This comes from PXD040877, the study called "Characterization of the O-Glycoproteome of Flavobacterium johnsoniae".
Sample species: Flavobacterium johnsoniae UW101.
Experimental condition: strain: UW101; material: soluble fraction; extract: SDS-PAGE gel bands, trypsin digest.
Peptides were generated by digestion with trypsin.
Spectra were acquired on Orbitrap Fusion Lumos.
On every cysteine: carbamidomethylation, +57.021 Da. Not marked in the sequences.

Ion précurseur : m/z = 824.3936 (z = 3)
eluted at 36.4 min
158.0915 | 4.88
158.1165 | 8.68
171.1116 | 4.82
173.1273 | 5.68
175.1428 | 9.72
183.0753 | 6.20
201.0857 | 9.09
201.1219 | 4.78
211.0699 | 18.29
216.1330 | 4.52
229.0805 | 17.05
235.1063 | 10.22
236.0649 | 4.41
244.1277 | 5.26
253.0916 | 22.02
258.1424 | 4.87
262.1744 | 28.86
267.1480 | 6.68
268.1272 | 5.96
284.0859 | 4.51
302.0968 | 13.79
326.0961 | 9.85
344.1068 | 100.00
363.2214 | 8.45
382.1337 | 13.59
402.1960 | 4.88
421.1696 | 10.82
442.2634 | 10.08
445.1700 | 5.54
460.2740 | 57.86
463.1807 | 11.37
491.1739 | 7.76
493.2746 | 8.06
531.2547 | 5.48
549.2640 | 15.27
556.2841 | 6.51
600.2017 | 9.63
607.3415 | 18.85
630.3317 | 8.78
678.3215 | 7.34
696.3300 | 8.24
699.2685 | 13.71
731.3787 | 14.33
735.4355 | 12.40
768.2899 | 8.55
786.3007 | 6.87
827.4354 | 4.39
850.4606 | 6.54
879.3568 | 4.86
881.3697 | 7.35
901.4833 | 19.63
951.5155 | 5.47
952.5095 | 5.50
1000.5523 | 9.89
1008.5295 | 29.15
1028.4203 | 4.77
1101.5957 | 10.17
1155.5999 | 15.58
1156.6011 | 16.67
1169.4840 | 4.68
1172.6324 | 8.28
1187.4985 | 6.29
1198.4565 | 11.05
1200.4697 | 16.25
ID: DHEW(+31.99)VSIEGDVATVGITHFAQK
Confidence in the match: strong
Mods: dioxidation on W4
Precursor mass error: -7.1 ppm
Share of listed intensity explained: 31%
Bond coverage: 14 of 21
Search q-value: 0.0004
Source protein: Glycine cleavage system H protein (gcvH, Q5I6C6)
Location: 12-33
Peak annotations: {"b(2)": 253.0916, "y(8)": 901.4833, "y(11)-17 13C": 1156.6011, "b(10)": 1200.4697, "y(11)-17": 1155.5999, "y(6)": 731.3787, "internal EGD": 302.0968, "b(5)": 699.2685, "b(3)": 382.1337, "y(10)": 1101.5957, "y(9)": 1000.5523, "b(4)": 600.2017, "y(5)": 630.3317, "b(6)-18": 768.2899, "y(11)": 1172.6324, "y(4)": 493.2746, "b(7)-18": 881.3697, "b(6)": 786.3007, "y(2)-17": 258.1424, "b(8)": 1028.4203, "internal EGD-18": 284.0859, "y(7)-17": 827.4354}